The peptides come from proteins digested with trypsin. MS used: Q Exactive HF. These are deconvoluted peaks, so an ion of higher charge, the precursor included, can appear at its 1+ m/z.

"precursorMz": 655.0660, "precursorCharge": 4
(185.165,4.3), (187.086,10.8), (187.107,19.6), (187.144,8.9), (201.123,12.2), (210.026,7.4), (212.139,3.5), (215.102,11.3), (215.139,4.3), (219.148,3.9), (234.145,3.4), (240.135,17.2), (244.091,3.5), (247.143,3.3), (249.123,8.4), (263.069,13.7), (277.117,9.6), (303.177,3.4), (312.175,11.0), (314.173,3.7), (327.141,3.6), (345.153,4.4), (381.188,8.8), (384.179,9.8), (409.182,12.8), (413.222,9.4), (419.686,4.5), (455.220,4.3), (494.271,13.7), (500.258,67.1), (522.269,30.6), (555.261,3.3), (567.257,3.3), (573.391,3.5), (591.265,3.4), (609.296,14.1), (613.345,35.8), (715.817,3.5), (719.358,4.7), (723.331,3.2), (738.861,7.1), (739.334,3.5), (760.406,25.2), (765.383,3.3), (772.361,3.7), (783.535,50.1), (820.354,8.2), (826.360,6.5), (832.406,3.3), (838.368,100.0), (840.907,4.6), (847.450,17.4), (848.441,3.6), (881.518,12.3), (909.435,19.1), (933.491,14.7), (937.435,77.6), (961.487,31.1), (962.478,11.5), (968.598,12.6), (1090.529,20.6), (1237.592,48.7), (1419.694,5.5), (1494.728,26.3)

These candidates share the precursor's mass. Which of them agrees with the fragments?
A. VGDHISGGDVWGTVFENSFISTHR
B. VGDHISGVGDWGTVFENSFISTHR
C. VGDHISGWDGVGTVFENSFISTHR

It's A: VGDHISGGDVWGTVFENSFISTHR.

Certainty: near certain, 99%
Fragment annotation: internal-DV-CO = 187.11; internal-IS = 201.12; internal-DV = 215.10; internal-VF-CO = 219.15; internal-EN = 244.09; internal-VF = 247.14; internal-FE-CO = 249.12; internal-FE = 277.12; y2 = 312.18; internal-WGT-H2O = 327.14; internal-WGT = 345.15; a4 = 381.19; b4 = 409.18; y3 = 413.22; b9++ = 419.69; a5 = 494.27; y4 = 500.26; b5 = 522.27; b6 = 609.30; y5 = 613.35; y12++ = 719.36; b8 = 723.33; y13-H2O++ = 738.86; y6 = 760.41; b9-H2O = 820.35; y14-NH3++ = 832.41; b9 = 838.37; y14++ = 840.91; y7 = 847.45; a10 = 909.44; b10 = 937.44; y8 = 961.49; y9 = 1090.53; y10 = 1237.59; y12-H2O = 1419.69; y13 = 1494.73